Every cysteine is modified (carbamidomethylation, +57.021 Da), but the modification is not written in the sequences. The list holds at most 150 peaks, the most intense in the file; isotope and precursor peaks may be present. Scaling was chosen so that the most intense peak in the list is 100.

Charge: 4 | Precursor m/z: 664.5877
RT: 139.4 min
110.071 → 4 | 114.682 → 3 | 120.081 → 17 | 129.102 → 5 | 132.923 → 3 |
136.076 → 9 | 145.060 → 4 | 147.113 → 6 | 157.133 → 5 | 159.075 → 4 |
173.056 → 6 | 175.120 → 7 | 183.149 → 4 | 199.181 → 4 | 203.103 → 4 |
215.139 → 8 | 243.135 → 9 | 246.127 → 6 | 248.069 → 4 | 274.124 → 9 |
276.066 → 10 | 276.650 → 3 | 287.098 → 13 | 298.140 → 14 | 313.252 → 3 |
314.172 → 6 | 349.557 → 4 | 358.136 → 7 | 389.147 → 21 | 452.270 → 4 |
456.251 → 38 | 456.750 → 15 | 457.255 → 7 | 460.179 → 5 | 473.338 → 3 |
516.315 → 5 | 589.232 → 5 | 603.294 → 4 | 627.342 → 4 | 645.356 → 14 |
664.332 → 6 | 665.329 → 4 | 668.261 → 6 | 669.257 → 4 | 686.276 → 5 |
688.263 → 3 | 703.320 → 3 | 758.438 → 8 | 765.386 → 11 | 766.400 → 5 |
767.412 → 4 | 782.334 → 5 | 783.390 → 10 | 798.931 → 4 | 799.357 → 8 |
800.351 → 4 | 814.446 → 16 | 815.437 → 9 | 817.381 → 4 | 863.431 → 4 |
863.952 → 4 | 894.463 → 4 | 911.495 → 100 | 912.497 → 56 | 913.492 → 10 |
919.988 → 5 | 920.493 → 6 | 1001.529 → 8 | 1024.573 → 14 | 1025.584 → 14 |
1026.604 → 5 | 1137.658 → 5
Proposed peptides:
1. DGNASGTTLLEALDCILPPTRPTDK	fairly high, 90%
PTMs: only the fixed ones | Theoretical neutral mass: 2654.3221 Da | Share of listed intensity explained: 64% | Backbone bonds with an ion: 10 of 24 | Observed mass: 2654.322 Da
Ion assignments: y8 (911.50); y8 M+1 (912.50); y8 2+ (456.25); internal-LDC (389.15); y7 (814.45); y8 2+ M+1 (456.75); y9 M+1 (1025.58); y9 (1024.57); b3 (287.10); internal-DC (276.07); internal-CI (274.12); internal-LE (243.14); internal-TL (215.14); b9-H2O (799.36); b4 (358.14); y8 2+ M+2 (457.26); internal-LEA (314.17); b2 (173.06); y16 2+ M+1 (920.49); y1 (147.11); internal-CI-CO (246.13); y10 (1137.66); b8-H2O (686.28); y16 2+ (919.99); y1-H2O (129.10); internal-TT (203.10); a2 (145.06); y14 2+ (798.93); b9-NH3 (800.35); b9 (817.38); internal-AS (159.08); y8-NH3 (894.46); internal-DC-CO (248.07)

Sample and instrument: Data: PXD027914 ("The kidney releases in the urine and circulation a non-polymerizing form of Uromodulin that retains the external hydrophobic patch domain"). Species of origin: Homo sapiens. The sample: material: urine; method: Orbitrap Exploris 480, FAIMS 3 compensation voltages, 180 min gradient. Proteins were proteolysed with trypsin. The spectra were recorded with HCD fragmentation.